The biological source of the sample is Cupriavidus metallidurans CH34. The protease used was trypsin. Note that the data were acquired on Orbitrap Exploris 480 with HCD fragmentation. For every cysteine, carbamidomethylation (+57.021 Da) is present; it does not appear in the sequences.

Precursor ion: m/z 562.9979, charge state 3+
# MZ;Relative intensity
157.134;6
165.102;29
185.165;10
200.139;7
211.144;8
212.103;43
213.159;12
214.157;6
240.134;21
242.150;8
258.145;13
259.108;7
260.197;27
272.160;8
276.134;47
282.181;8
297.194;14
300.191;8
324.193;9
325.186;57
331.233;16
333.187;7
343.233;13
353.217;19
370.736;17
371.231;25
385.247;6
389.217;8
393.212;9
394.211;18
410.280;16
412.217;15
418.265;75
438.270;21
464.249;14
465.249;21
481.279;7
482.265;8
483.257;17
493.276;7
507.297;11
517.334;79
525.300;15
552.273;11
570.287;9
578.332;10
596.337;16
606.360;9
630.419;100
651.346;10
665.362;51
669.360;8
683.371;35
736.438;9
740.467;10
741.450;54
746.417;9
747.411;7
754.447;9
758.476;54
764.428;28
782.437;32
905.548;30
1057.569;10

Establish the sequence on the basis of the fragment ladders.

The precursor ion at m/z 562.9979 carries charge 3+, so its neutral mass is 1685.972 Da.

The y ions, taken from the C-terminus, build up from water plus a proton (19.018):
y2 260.197: +241.179 = maybe K + L/I; order not shown
y3 331.233: +71.036 = A
y4 418.265: +87.032 = S
y5 517.334: +99.069 = V
y6 630.419: +113.085 = L/I
y7 758.476: +128.057 = Q
y8 905.548: +147.072 = F
MH+ - last y ion: 781.43 = a gap, not read here

b ions: N-terminus first, starting mass one proton (1.007):
b2 211.144: +210.137 = maybe L/I + P; order not shown
b3 325.186: +114.042 = N
b4 438.270: +113.084 = L/I
b5 525.300: +87.030 = S
b6 596.337: +71.037 = A
b7 683.371: +87.034 = S
b8 782.437: +99.066 = V
b10 1057.569: +275.132 = maybe F + Q, or K + M(+15.99); order not shown

Combined: [210.137]NLSASVFQLVSA[241.179]. These steps give only the mass of each gap. L stands for leucine or isoleucine, which have the same mass.

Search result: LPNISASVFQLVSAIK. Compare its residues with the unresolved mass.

210.137 Da is LP, whose residues add up to 210.137.
241.179 Da is IK, whose residues add up to 241.179.
The peptide's calculated mass is 1685.972 Da.

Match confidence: 99%
Ion assignments: 185.165 -> LV-CO internal; 211.144 -> b(2); 212.103 -> PN internal; 213.159 -> LV internal; 214.157 -> QL-CO internal; 240.134 -> ASV-H2O internal; 242.150 -> QL internal; 258.145 -> ASV internal; 260.197 -> y(2); 272.160 -> ISA internal; 276.134 -> FQ internal; 282.181 -> LVS-H2O internal; 297.194 -> a(3); 300.191 -> LVS internal; 325.186 -> b(3); 331.233 -> y(3); 370.736 -> y(7)-H2O(2+); 371.231 -> y(7)-NH3(2+); 389.217 -> FQL internal; 412.217 -> PNIS internal; 418.265 -> y(4); 438.270 -> b(4); 483.257 -> PNISA internal; 507.297 -> b(5)-H2O; 517.334 -> y(5); 525.300 -> b(5); 570.287 -> PNISAS internal; 578.332 -> b(6)-H2O; 596.337 -> b(6); 630.419 -> y(6); 665.362 -> b(7)-H2O; 683.371 -> b(7); 740.467 -> y(7)-H2O; 741.450 -> y(7)-NH3; 754.447 -> a(8); 758.476 -> y(7); 764.428 -> b(8)-H2O; 782.437 -> b(8); 905.548 -> y(8); 1057.569 -> b(10)